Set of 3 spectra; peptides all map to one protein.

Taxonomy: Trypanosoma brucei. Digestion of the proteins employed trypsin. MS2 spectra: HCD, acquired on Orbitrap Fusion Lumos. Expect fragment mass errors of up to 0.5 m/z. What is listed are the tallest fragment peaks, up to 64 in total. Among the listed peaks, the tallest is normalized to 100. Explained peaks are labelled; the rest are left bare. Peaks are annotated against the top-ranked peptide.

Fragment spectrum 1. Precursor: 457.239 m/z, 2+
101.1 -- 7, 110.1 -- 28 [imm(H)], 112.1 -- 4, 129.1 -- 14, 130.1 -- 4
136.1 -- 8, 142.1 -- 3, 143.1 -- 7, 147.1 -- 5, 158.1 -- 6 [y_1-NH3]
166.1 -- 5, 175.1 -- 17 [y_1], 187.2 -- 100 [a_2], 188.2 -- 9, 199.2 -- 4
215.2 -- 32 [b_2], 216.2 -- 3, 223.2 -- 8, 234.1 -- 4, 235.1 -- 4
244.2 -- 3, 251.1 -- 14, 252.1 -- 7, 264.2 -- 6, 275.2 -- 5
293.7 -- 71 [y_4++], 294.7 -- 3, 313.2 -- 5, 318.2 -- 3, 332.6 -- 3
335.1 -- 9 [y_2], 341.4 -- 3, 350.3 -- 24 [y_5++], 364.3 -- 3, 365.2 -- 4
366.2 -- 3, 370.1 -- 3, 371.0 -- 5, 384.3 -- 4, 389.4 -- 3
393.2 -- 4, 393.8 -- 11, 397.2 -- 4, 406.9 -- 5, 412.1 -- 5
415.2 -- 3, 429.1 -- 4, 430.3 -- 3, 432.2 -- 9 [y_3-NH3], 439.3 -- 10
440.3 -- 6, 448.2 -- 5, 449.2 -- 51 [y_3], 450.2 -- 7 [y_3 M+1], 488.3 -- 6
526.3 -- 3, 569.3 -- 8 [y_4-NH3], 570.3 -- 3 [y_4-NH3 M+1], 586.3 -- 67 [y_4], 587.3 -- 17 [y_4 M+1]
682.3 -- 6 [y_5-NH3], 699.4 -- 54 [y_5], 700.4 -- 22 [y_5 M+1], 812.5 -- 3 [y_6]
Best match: TLLHNC[Carbamidomethyl]R
Match probability: 99%

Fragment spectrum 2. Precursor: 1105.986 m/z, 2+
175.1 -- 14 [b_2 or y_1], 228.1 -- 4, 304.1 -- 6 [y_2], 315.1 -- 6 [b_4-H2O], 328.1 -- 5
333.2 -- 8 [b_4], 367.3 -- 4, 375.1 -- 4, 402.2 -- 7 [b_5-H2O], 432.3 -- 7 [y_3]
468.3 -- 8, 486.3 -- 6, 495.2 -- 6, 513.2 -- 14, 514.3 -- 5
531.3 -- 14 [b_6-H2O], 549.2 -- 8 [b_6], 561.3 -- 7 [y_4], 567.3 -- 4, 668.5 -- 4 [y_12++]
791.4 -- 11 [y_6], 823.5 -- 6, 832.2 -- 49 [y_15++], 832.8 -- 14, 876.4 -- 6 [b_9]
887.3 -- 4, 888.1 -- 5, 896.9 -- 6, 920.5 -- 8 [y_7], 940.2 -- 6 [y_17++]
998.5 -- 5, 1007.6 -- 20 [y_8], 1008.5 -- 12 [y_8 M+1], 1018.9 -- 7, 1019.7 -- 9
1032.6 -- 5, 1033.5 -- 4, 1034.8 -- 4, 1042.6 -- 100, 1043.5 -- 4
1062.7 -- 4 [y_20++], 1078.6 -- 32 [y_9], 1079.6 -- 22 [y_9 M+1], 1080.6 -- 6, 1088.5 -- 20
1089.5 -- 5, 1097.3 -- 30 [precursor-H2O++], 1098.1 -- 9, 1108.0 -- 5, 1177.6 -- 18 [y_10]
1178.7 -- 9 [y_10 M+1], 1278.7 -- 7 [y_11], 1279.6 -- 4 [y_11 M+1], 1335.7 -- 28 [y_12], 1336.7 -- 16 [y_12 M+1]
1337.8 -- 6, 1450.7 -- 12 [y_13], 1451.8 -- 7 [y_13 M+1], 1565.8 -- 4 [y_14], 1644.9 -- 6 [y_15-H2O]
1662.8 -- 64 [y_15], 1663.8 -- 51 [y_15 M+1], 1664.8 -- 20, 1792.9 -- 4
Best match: SSGTSEPDDGTVASETEEKER
Match probability: 99%

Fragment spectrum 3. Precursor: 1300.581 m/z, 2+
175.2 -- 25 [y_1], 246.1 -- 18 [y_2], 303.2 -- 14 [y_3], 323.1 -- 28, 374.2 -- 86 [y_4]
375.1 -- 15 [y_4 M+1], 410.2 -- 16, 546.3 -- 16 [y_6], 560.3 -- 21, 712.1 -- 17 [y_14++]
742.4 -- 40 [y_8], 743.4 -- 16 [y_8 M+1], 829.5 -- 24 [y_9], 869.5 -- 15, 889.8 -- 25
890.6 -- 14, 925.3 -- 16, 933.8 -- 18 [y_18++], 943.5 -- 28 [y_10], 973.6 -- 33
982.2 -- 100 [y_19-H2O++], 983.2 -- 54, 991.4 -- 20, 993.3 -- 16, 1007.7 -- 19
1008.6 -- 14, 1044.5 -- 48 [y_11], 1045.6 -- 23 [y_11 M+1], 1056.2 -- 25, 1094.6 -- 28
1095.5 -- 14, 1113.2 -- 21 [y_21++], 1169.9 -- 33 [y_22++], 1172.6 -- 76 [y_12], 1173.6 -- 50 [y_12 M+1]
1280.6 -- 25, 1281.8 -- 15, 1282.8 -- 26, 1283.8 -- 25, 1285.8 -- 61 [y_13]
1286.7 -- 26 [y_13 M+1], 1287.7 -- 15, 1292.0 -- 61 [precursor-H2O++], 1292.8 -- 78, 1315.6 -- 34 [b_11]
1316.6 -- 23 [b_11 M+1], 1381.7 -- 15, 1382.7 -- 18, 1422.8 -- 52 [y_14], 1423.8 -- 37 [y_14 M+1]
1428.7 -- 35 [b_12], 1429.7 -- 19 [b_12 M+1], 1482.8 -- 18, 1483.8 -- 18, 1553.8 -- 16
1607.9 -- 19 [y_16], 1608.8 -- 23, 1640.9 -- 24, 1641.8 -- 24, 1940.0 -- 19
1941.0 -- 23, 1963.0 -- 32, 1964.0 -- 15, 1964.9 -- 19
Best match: FDLDEDEEGQHIQTNSPVGDAGAR
Match probability: 99%

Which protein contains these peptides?
Uncharacterized protein (Tb10.70.3940, Q38BP8).